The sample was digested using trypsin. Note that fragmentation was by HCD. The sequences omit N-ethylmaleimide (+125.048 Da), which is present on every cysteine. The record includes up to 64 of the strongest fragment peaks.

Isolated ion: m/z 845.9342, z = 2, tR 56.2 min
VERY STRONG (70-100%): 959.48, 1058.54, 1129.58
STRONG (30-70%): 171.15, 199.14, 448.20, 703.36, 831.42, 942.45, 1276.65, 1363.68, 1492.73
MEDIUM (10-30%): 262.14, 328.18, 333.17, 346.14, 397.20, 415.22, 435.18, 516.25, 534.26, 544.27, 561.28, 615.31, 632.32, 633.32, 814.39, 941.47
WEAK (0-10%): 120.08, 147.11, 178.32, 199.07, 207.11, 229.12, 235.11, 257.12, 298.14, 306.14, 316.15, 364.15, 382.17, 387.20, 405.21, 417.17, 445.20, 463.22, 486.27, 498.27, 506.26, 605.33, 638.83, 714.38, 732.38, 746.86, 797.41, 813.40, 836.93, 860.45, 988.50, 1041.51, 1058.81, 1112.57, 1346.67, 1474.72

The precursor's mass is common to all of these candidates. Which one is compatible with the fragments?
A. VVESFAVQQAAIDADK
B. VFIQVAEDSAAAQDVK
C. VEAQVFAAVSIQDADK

The answer is A.

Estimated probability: 0.99
Assigned peaks:
- imm. F, 120.08
- y1, 147.11
- a2, 171.15
- b2, 199.14
- SF-CO internal, 207.11
- VE internal, 229.12
- SF internal, 235.11
- QQ internal, 257.12
- y2, 262.14
- SFA internal, 306.14
- y3-NH3, 316.15
- b3, 328.18
- y3, 333.17
- ESF-H2O internal, 346.14
- ESF internal, 364.15
- b4-H2O, 397.20
- SFAV internal, 405.21
- b4, 415.22
- ESFA internal, 435.18
- y4, 448.20
- VESF internal, 463.22
- b5-H2O, 544.27
- y5, 561.28
- a6, 605.33
- b6-H2O, 615.31
- y6, 632.32
- b6, 633.32
- y12 2+, 638.83
- y7, 703.36
- b7-H2O, 714.38
- b7, 732.38
- y14 2+, 746.86
- y8-H2O, 813.40
- y8-NH3, 814.39
- y8, 831.42
- p-H2O 2+, 836.93
- b8, 860.45
- y9-H2O, 941.47
- y9-NH3, 942.45
- y9, 959.48
- b9, 988.50
- y10-NH3, 1041.51
- y10, 1058.54
- b11-H2O, 1112.57
- y11, 1129.58
- y12, 1276.65
- y13-NH3, 1346.67
- y13, 1363.68
- y14-H2O, 1474.72
- y14, 1492.73